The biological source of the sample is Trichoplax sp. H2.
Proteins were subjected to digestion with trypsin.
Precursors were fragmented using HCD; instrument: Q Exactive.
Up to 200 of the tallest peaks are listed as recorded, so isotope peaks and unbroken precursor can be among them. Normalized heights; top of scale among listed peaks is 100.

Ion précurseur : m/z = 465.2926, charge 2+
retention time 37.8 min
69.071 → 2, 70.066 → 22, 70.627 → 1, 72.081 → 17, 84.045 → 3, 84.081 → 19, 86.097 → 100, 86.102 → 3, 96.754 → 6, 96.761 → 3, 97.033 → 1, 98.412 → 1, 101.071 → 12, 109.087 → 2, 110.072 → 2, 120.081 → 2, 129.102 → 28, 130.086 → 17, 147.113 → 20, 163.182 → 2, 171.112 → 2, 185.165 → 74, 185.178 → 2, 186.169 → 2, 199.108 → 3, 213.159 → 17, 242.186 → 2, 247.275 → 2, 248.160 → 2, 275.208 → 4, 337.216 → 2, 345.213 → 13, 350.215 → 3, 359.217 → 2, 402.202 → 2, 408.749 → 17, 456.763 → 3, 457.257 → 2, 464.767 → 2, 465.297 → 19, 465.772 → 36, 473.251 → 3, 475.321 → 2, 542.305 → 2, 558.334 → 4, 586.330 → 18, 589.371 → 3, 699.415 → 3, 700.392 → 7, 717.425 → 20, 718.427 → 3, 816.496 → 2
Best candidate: IVQNSLKK
P(correct): 99%
Modifications: none | Chemical formula: C41H76N12O12 | Mass error: +0.1 ppm | Matched intensity: 70% | Backbone bonds with an ion: 6 of 7 | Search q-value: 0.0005 | Neutral mass: 928.571 Da | Order taken from the database: S5-L6
Labelled peaks:
mz,ion
72.08,imm V
84.05,imm Q-NH3
84.08,imm K-NH3
86.10,imm L/I
101.07,imm Q
129.10,y1-H2O
130.09,y1-NH3
147.11,y1
185.17,a2
186.17,a2 M+1
213.16,b2
242.19,internal-LK
275.21,y2
350.22,y6-H2O²⁺
359.22,y6²⁺
408.75,y7²⁺
475.32,y4
589.37,y5
699.42,y6-H2O
700.39,y6-NH3
717.43,y6
718.43,y6 M+1
816.50,y7